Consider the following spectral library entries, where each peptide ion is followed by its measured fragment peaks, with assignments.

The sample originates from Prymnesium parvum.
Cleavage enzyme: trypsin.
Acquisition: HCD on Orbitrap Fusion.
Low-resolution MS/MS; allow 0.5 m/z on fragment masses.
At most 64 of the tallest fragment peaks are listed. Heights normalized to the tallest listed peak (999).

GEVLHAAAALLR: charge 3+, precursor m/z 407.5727
110.2 451 imm(H)
112.0 98
113.0 131
115.1 243
116.1 152
120.1 219
124.1 154
129.2 365
130.2 270
136.1 101
141.1 793
143.1 330
147.2 209
157.2 169
159.1 999 a2
166.0 100
169.1 223 b2-H2O
175.1 450 y1
183.2 116
185.2 374
187.1 454 b2
197.1 128
199.2 342
201.1 155
209.1 265
215.1 141
223.2 134
226.2 98
227.2 198
229.1 122
234.0 198
251.1 368
256.2 155
262.0 128
271.1 124 y2-NH3
287.9 216
288.4 196 y2
298.3 129
301.2 127
322.2 110
332.3 109
345.1 108
350.2 314
350.8 162
357.1 133
366.4 98
401.3 375 y3
411.6 227
412.0 271 y8++
431.3 97
433.1 109
461.3 113
472.3 359 y4
535.2 125
543.3 177 y5
543.6 184
571.3 212
603.2 207
614.3 315 y6
614.7 121
685.5 723 y7
700.3 152
742.5 111
822.5 166 y8
Match confidence: confident

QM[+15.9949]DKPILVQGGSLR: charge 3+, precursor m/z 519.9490
129.2 237
130.1 86
136.2 84
147.2 67
157.2 51 y1-H2O
158.1 52
165.1 84
169.1 52
173.1 79
175.1 198 y1
183.1 109
184.1 52
185.1 141
195.1 80
201.2 127
211.1 70
212.2 50
228.1 81
237.2 65
244.1 52
259.1 77 b2-NH3
272.2 52
275.2 68
276.2 105 b2
282.2 84
288.2 58 y2
300.1 196
309.1 62
312.2 64
324.3 84
342.2 149
342.7 65
365.1 62
369.2 75
374.1 53 b3-NH3
391.7 53
398.7 176
412.8 68
415.0 54
416.1 76
432.3 146 y4
448.2 64
466.2 67
489.3 999 y5
501.3 58 b4-H2O
502.1 75
563.3 94
587.3 91
599.3 120 y6-H2O or b5-NH3
600.3 338 y6-NH3
615.2 72
617.3 887 y6
669.3 51
681.5 54
712.3 190 b6-NH3
714.5 53
716.4 379 y7
729.3 53
751.3 49
797.6 94
825.5 262 b7-NH3
829.5 123 y8
842.5 56 b7
924.6 96 y9-H2O or b8-NH3
Match confidence: confident